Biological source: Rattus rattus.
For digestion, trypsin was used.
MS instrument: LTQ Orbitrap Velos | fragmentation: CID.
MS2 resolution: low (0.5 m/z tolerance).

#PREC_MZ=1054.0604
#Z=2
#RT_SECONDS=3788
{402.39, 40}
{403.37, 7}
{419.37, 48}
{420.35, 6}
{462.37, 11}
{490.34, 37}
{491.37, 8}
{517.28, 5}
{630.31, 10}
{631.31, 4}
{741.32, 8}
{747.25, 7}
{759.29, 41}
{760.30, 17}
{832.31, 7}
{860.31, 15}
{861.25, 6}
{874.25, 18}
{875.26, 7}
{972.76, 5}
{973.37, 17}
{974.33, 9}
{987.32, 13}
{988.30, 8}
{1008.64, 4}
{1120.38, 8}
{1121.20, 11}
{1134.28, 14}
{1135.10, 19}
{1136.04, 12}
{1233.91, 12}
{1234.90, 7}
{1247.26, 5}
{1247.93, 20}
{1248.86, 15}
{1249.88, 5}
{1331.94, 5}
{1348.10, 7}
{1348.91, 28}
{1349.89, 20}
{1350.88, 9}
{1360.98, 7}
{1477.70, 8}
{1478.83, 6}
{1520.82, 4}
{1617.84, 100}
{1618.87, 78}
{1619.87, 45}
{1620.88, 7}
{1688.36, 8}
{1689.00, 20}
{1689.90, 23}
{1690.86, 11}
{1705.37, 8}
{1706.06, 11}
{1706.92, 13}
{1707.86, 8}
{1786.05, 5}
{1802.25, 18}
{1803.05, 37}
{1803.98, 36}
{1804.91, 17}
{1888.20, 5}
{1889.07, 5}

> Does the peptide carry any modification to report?
Yes, this peptide has an iTRAQ 8-plex tag on the N-terminus and carbamidomethylation on C4.

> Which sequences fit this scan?
[iTRAQ8plex]-NAPC[Carbamidomethyl]ILFIDEIDAVGR 99%

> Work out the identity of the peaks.
* 402.39 = y4
* 517.28 = y5
* 630.31 = y6
* 759.29 = y7
* 874.25 = y8
* 987.32 = y9
* 1247.93 = y11
* 1360.98 = y12
* 1520.82 = y13
* 1617.84 = y14
* 1689.00 = y15
* 419.37 = b1
* 490.34 = b2
* 747.25 = b4
* 860.31 = b5
* 973.37 = b6
* 1120.38 = b7
* 1233.91 = b8
* 1348.91 = b9
* 1477.70 = b10
* 1706.06 = b12
* 741.32 = y7-H2O
* 462.37 = a2
* 832.31 = a5
* 403.37 = y4 iso1
* 420.35 = b1 iso1
* 491.37 = b2 iso1
* 631.31 = y6 iso1
* 760.30 = y7 iso1
* 861.25 = b5 iso1
* 875.26 = y8 iso1
* 974.33 = b6 iso1
* 988.30 = y9 iso1
* 1234.90 = b8 iso1
* 1248.86 = y11 iso1
* 1349.89 = b9 iso1
* 1478.83 = b10 iso1
* 1618.87 = y14 iso1
* 1689.90 = y15 iso1
* 1706.92 = b12 iso1